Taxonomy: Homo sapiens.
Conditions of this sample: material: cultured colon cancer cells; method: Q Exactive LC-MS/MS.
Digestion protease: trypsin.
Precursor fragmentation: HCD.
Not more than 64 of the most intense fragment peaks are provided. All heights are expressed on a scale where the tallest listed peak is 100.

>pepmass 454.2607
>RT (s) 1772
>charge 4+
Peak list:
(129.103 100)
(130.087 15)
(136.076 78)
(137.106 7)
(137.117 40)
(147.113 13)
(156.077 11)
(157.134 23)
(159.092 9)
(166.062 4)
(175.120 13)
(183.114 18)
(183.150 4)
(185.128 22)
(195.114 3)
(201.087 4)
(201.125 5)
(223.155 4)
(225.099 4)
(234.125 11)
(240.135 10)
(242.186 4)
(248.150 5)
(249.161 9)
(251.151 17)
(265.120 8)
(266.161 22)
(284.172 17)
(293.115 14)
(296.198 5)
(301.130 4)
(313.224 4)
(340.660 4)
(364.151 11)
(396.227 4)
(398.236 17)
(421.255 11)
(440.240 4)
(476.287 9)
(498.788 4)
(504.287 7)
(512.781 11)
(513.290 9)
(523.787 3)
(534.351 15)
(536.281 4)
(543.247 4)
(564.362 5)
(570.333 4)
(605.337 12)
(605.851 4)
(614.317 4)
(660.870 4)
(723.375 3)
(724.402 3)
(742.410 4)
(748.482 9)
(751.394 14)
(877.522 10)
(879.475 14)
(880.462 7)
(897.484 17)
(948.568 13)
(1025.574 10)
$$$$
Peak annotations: y1 +K 147.11, y2 +H 284.17, y7 897.48, y8 +K 1025.57, y8²⁺ 513.29, y12²⁺ 751.39, b3 +KAL 313.22, b4 +Y 476.29, b5 +E 605.34, b9²⁺ 523.79, y1-H2O 129.10, y1-NH3 130.09, y2-H2O 266.16, y7-H2O 879.48, y7-NH3 880.46, y7-H2O²⁺ 440.24, y8-H2O²⁺ 504.29, y11-H2O²⁺ 660.87, y12-H2O²⁺ 742.41, b2-NH3 183.11, b3-NH3 296.20, int(YEA) 364.15, imm. Y 136.08
Best hit: KALYEALKENEKLHK 0.99
Mods: none; Calculated mass: 1813.0098 Da; Mass error: +2.2 ppm; Share of listed intensity explained: 52%; Protein: Geminin (GMNN, O75496); Species: Homo sapiens; Precursor neutral mass: 1813.014 Da; Order not fixed by the main ion series: K1-L3, A6-L7, N10-L13